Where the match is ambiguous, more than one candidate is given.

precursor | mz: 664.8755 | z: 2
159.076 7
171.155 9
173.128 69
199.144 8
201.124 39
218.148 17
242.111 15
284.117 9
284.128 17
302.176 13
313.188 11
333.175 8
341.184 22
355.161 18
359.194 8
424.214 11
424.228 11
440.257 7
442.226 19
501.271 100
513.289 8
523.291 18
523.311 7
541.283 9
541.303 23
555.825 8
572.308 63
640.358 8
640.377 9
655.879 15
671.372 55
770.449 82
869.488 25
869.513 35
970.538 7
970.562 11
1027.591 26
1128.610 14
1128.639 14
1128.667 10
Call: SLTGTVVVAPADAK (prob. 99%)
Formula: C58H101N15O20; Precursor error: +1.3 ppm; Taxon: Streptomyces globisporus; Measured neutral mass: 1327.736 Da; Order not fixed by the main ion series: S1-L2, P10-A11, A13-K14
What each peak is: {"159.076": "internal TG", "173.128": "a2", "199.144": "internal VV", "201.124": "b2", "218.148": "y2", "284.128": "internal PAD", "302.176": "b3", "333.175": "y3", "341.184": "b4-H2O", "355.161": "internal APAD", "359.194": "b4", "442.226": "b5-H2O", "501.271": "y5", "541.303": "b6-H2O", "555.825": "y12-H2O++", "572.308": "y6", "640.358": "b7-H2O", "655.879": "prec-H2O++", "671.372": "y7", "770.449": "y8", "869.513": "y9", "970.562": "y10", "1027.591": "y11", "1128.639": "y12"}

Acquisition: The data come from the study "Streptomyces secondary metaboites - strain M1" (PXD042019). The specimen is from Streptomyces globisporus. The protease used was trypsin. The mass spectrometer used for acquisition was TripleTOF 5600.